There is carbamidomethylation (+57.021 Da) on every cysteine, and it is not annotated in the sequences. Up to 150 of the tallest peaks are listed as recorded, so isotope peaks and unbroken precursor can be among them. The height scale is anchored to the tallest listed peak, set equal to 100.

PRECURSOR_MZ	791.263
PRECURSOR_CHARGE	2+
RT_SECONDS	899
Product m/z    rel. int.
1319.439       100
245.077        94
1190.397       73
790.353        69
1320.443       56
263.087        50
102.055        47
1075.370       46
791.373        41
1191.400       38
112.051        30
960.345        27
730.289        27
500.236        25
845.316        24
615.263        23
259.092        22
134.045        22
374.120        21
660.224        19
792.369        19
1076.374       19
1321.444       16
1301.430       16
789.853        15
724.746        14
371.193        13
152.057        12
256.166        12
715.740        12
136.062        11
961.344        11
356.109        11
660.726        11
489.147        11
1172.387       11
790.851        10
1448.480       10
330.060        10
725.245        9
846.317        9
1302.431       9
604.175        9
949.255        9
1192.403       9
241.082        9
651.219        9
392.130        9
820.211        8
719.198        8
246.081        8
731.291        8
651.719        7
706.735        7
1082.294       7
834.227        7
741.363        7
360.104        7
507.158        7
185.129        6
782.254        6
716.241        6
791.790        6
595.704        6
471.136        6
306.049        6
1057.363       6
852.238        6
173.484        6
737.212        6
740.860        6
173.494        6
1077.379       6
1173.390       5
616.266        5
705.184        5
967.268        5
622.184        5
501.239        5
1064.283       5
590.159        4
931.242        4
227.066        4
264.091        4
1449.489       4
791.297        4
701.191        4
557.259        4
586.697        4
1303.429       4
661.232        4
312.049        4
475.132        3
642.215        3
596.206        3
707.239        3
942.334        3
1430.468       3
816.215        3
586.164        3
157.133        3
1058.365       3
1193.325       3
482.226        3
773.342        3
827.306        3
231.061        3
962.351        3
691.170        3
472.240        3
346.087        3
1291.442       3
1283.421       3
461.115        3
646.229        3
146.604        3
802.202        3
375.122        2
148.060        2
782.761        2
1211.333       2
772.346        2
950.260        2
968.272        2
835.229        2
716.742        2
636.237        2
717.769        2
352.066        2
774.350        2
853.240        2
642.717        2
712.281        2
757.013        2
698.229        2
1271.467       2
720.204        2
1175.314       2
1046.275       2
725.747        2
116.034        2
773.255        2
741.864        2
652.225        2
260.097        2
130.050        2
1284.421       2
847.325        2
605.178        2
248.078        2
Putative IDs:
#1 LAADEDDDDDDEED (prob. 99%)
Bonds covered: 12 of 13
Protein match: Nucleophosmin (NPM1, P06748)
Position in protein: 158-171
Observed mass: 1580.511 Da
Order not shown by the fragments: L1-A2
Peaks accounted for:
ion	m/z
immonium E	102.055
y1-H2O	116.034
y1	134.045
a2	157.133
b2	185.129
int. DD	231.061
int. EE-H2O	241.082
y2-H2O	245.077
y2-H2O isotope	246.081
b3	256.166
int. EE	259.092
int. EE isotope	260.097
y2	263.087
y2 isotope	264.091
int. DDD	346.087
int. DED	360.104
b4	371.193
y3-H2O	374.120
y3-H2O isotope	375.122
y3	392.130
int. DDDD	461.115
a5	472.240
int. DEDD	475.132
b5-H2O	482.226
y4-H2O	489.147
b5	500.236
b5 isotope	501.239
y4	507.158
y5-H2O	604.175
y5-H2O isotope	605.178
b6	615.263
b6 isotope	616.266
y5	622.184
b7-H2O	712.281
y6-H2O	719.198
y6-H2O isotope	720.204
b7	730.289
b7 isotope	731.291
y6	737.212
p-H2O^2	782.254
p-H2O^2 isotope	782.761
b8-H2O	827.306
y7-H2O	834.227
y7-H2O isotope	835.229
b8	845.316
b8 isotope	846.317
b8 2nd isotope	847.325
y7	852.238
y7 isotope	853.240
b9-H2O	942.334
y8-H2O	949.255
y8-H2O isotope	950.260
b9	960.345
b9 isotope	961.344
b9 2nd isotope	962.351
y8	967.268
y8 isotope	968.272
b10-H2O	1057.363
b10-H2O isotope	1058.365
y9-H2O	1064.283
b10	1075.370
b10 isotope	1076.374
b10 2nd isotope	1077.379
y9	1082.294
b11-H2O	1172.387
b11-H2O isotope	1173.390
b11	1190.397
b11 isotope	1191.400
b11 2nd isotope	1192.403
y10-H2O	1193.325
y10	1211.333
a12	1291.442
b12-H2O	1301.430
b12-H2O isotope	1302.431
b12-H2O 2nd isotope	1303.429
b12	1319.439
b12 isotope	1320.443
b12 2nd isotope	1321.444
b13-H2O	1430.468
b13	1448.480
b13 isotope	1449.489

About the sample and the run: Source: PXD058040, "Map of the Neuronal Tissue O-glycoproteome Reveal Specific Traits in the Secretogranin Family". This one is from Homo sapiens. The sample: strain: SH-SY5Y; material: conditioned culture medium (secretome); genotype: wild type; medium: serum-free RPMI. The proteins underwent trypsin digestion. Precursors were fragmented using HCD; instrument: Orbitrap Fusion.